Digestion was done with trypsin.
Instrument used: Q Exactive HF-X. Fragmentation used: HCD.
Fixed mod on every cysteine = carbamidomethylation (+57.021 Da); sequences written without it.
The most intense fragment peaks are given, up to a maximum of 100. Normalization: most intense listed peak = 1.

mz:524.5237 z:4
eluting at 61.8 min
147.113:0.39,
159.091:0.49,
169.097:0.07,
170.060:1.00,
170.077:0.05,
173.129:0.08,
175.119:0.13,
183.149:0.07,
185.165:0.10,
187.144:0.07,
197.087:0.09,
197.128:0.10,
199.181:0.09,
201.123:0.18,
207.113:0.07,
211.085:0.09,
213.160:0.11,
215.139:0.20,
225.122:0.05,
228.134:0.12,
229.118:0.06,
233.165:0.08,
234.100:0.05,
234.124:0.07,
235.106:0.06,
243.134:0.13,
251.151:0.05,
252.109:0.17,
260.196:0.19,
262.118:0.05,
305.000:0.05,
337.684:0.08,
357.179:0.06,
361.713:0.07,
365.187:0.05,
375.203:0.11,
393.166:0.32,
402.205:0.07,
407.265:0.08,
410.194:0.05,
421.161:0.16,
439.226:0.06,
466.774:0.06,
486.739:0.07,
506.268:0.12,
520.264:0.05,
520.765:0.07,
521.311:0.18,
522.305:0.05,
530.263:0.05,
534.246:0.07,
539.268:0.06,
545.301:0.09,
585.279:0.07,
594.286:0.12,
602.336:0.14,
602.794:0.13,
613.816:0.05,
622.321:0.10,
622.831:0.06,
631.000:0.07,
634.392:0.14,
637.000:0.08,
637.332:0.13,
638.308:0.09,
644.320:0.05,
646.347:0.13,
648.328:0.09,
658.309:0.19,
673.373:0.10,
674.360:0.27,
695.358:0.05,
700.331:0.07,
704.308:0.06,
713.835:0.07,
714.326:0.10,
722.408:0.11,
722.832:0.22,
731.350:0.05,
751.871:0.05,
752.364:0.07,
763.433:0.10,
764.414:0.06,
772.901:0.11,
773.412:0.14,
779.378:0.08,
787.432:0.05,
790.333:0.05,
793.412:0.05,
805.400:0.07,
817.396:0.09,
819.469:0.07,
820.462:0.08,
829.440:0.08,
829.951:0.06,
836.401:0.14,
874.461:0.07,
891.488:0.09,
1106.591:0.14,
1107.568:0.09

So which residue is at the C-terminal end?
K, lysine.

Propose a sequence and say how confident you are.
WGGHLTSIHSQQELNFIK
Confidence in the match: high
Alternative assignments: nothing close

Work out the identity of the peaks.
ion	m/z
y1	147.113
W immonium	159.091
int. GGH	252.109
y2	260.196
int. ELN	357.179
int. LNF	375.203
b11(3+)	402.205
y3	407.265
int. HLTS	439.226
precursor-NH3(4+)	520.264
y4	521.311
b11-NH3(2+)	594.286
b11(2+)	602.794
y10-NH3(2+)	613.816
y10(2+)	622.321
y5	634.392
y17(3+)	637.000
y17(3+) M+1	637.332
b12-NH3(2+)	658.309
b13-NH3(2+)	722.832
b13(2+)	731.350
y6	763.433
y13(2+)	772.901
b14-NH3(2+)	779.378
y14(2+)	829.440
b15-NH3(2+)	836.401
y7-NH3	874.461
y7	891.488
y9	1106.591